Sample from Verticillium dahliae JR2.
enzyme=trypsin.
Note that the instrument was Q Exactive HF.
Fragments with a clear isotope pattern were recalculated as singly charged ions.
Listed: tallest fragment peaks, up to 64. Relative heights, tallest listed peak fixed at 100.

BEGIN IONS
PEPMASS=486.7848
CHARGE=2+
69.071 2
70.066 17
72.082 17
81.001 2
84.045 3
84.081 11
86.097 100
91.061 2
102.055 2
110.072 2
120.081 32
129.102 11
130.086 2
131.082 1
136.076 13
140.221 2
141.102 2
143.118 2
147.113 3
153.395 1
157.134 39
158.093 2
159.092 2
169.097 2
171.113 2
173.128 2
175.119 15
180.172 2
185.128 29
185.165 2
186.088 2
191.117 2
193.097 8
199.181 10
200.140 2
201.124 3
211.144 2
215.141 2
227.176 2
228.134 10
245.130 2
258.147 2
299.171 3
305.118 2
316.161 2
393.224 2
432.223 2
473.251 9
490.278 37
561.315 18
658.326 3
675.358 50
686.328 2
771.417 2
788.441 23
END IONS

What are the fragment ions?
175.119: y1
393.224: y3
490.278: y4
561.315: y5
675.358: y6
788.441: y7
185.128: b2
158.093: y1-NH3
473.251: y4-NH3
658.326: y6-NH3
771.417: y7-NH3
157.134: a2
141.102: int AP-CO
169.097: int AP
186.088: int NA
199.181: int LI-CO
200.140: int IN-CO
227.176: int LI
228.134: int IN
245.130: int PF
299.171: int INA
70.066: imm. P
86.097: imm. L/I
120.081: imm. F

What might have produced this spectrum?
1. ALINAPFAR	99%

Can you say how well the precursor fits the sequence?
Theoretical m/z = 486.7849, thus error = -0.2 ppm.